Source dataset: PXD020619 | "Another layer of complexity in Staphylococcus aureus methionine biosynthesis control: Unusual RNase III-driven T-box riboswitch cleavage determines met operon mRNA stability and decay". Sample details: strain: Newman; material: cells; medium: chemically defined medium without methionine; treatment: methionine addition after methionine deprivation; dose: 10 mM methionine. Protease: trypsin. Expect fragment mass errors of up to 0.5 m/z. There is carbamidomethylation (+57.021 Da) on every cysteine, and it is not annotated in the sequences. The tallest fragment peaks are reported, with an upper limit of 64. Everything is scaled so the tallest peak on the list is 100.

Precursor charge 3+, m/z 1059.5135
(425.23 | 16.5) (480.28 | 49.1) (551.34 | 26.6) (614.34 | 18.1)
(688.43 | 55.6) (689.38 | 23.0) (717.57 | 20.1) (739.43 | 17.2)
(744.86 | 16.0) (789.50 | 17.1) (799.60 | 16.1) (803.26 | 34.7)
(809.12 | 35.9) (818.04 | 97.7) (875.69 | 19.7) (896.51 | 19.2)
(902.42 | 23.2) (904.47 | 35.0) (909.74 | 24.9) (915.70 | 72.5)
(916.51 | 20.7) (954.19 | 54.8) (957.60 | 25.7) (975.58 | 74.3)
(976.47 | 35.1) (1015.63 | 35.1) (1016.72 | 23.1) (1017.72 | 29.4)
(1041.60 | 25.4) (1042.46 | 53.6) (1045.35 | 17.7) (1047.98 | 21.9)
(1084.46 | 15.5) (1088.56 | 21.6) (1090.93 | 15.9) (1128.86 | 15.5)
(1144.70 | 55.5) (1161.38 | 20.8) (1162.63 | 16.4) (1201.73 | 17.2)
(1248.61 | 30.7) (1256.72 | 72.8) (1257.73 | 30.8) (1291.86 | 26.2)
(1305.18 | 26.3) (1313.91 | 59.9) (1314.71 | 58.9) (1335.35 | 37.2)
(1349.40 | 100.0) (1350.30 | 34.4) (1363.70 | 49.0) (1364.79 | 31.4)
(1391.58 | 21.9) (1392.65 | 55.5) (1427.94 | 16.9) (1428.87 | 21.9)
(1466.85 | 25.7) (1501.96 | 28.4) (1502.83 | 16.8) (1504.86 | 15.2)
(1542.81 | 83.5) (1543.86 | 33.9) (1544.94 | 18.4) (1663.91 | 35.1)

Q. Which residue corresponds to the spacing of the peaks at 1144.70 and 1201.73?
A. Difference 57.03, in line with glycine (G) (residue mass 57.02).

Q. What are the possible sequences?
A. STEDREALLEGLLDGTIDCIATDHAPHAR (secure)

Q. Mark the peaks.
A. 480.28 -> y4; 551.34 -> y5; 688.43 -> y6; 689.38 -> y6+i; 789.50 -> y14²⁺ or b7; 803.26 -> y7; 818.04 -> y15²⁺; 875.69 -> y16²⁺; 902.42 -> b8; 904.47 -> y8; 915.70 -> y25³⁺; 954.19 -> y26³⁺; 957.60 -> y9-H2O; 975.58 -> y9; 976.47 -> y9+i; 1015.63 -> b9; 1016.72 -> b9+i; 1045.35 -> b19²⁺; 1088.56 -> y10; 1144.70 -> b10; 1201.73 -> b11; 1248.61 -> y11; 1313.91 -> b24²⁺; 1349.40 -> b25²⁺; 1363.70 -> y12; 1364.79 -> y12+i; 1501.96 -> b28²⁺; 1542.81 -> b14; 1543.86 -> b14+i

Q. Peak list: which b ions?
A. b8, b9, b10, b11, b14, b19, b24, b25 and b28.